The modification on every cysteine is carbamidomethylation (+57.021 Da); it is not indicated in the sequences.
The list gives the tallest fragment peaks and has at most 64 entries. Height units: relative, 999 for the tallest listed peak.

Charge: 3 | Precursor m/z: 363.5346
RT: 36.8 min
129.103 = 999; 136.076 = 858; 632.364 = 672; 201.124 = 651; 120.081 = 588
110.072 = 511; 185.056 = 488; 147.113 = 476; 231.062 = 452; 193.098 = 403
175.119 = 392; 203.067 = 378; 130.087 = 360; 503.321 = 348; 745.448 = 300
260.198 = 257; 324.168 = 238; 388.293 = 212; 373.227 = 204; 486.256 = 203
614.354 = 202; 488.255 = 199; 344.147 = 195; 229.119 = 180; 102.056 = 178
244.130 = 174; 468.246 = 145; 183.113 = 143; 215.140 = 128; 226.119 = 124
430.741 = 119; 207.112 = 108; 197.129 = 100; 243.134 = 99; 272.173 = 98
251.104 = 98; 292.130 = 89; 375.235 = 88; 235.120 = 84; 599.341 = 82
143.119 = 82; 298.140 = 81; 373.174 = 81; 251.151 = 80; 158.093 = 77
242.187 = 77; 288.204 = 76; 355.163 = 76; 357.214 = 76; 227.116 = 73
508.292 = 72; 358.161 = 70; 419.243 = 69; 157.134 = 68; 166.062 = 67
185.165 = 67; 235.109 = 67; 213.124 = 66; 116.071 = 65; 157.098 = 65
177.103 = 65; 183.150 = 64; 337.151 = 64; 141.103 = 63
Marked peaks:
147.113 → y1
260.198 → y2
388.293 → y3
503.321 → y4
632.364 → y5
745.448 → y6
373.227 → y6^2
430.741 → y7^2
488.255 → y8^2
229.119 → b2
344.147 → b3
129.103 → y1-H2O
130.087 → y1-NH3
242.187 → y2-H2O
614.354 → y5-H2O
201.124 → a2
355.163 → int EDK-H2O
357.214 → int DKL
358.161 → int DLE
373.174 → int EDK
486.256 → int LEDK
102.056 → immonium E
Interpretation: IDDLEDKLK
Probability: 99%
PTMs: none | Mass error: +5.4 ppm | Neutral mass: 1087.582 Da | Cleavage: one end was not made by the enzyme | Order not shown by the fragments: none

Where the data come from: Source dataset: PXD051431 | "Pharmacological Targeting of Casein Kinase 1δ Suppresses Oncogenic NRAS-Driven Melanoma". The sample analysed here came from Homo sapiens. Recorded for this sample: strain: SK-MEL-103; material: cells; treatment: bait: FLAG-S-NRAS Q61R; extract: tandem affinity purification (anti-FLAG then S-protein). Enzyme: trypsin. Instrument used: Q Exactive. Fragmentation used: HCD.